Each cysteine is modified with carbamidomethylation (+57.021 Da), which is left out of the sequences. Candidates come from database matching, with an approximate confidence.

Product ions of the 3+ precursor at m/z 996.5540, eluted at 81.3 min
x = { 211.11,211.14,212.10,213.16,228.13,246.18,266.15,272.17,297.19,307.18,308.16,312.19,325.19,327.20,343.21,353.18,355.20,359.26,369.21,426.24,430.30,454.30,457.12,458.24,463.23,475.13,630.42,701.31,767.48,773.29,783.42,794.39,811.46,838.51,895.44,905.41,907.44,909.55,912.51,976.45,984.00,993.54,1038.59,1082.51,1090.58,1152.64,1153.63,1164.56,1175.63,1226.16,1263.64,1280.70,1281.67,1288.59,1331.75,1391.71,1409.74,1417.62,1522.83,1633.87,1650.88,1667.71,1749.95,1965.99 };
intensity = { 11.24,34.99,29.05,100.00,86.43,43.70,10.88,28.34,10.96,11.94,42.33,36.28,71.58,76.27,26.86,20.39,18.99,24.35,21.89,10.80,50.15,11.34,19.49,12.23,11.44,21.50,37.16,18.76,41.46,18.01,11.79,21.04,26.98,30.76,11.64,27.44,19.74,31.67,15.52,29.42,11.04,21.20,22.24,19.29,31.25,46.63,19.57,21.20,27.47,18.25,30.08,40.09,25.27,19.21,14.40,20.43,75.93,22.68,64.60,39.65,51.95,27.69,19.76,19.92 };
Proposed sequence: VINPITGLTLDTVQLEQNEAAHSIAIVK, probability 0.99
Modifications: none | Molecular formula: C132H223N35O43 | Theoretical neutral mass: 2986.6339 Da | Mass error: +2.1 ppm | Protein: Splicing factor 3B subunit 3 (DPMN_172961, A0A9D4IF30) | Location: 868-895 | Precursor neutral mass: 2986.640 Da
Annotation: 246.18 is y2, 359.26 is y3, 430.30 is y4, 630.42 is y6, 767.48 is y7, 838.51 is y8, 1038.59 is y10, 1152.64 is y11, 1280.70 is y12, 1409.74 is y13, 1522.83 is y14, 1650.88 is y15, 1749.95 is y16, 1090.58 is y20(2+), 1175.63 is y22(2+), 1226.16 is y23(2+), 213.16 is b2, 327.20 is b3, 909.55 is b9, 1633.87 is y15-NH3, 211.14 is int. PI, 212.10 is int. NP, 312.19 is int. PIT, 325.19 is int. INP, 369.21 is int. PITG, 426.24 is int. NPIT
Likely interfering peptide: INVSYEDFMTMSIMNKA [z=2] - 228.13 is b2, 794.39 is y7, 895.44 is y8, 1417.62 is y12, 1667.71 is y14

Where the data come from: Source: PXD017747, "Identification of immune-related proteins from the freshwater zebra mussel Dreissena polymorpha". Species sampled: Dreissena polymorpha. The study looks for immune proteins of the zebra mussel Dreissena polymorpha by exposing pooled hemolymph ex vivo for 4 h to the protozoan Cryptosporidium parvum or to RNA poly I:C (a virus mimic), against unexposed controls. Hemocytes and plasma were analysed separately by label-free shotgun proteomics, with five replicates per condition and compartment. The protein sample was treated with trypsin for digestion. Recorded on Q Exactive HF.